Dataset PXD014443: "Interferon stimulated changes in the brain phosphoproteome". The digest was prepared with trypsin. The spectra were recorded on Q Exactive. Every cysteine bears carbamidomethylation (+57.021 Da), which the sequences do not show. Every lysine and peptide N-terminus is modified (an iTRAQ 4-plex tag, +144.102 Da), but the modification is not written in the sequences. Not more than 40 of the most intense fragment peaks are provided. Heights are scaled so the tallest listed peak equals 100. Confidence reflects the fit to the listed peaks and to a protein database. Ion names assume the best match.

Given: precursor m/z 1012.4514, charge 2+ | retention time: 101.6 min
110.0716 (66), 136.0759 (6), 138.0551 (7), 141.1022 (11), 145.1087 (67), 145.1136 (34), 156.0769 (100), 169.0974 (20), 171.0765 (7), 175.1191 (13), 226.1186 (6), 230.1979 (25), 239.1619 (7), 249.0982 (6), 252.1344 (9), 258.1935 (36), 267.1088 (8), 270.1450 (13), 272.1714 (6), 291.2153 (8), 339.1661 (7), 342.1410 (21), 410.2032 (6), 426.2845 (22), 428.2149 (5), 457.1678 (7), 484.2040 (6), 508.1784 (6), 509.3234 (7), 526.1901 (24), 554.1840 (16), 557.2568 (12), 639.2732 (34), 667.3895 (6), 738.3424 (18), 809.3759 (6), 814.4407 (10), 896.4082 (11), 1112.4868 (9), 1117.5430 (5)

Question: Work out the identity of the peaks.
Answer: 156.0769 y1 | 342.1410 y3 | 457.1678 y4 | 258.1935 b1 | 426.2845 b3 | 814.4407 b7 | 1117.5430 b10 | 267.1088 y2-H2O | 526.1901 y5-H3PO4 | 639.2732 y6-H3PO4 | 738.3424 y7-H3PO4 | 809.3759 y8-H3PO4 | 896.4082 y9-H3PO4 | 1112.4868 y11-H3PO4 | 509.3234 b4-H2O | 667.3895 b6-H2O | 230.1979 a1 | 141.1022 int. PA-CO | 169.0974 int. PA | 252.1344 int. PAT-H2O | 270.1450 int. PAT | 428.2149 int. PATSA | 557.2568 int. PATSAE | 110.0716 immonium H | 145.1087 intact tag

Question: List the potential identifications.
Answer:
#1 LPATSAESESAVIS[Phospho]DGEH (prob. 99%)

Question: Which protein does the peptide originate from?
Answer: Hydroxymethylglutaryl-coenzyme A synthase C-terminal domain-containing protein (Hmgcs1, Q3UJQ2), residues 88 to 105.

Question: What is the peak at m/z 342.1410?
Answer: mz=342.1410; ion=y3; description=the last 3 residues (GEH), charge 1+

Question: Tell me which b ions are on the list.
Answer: b1, b3, b7 and b10.

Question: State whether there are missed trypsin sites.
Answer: None were missed.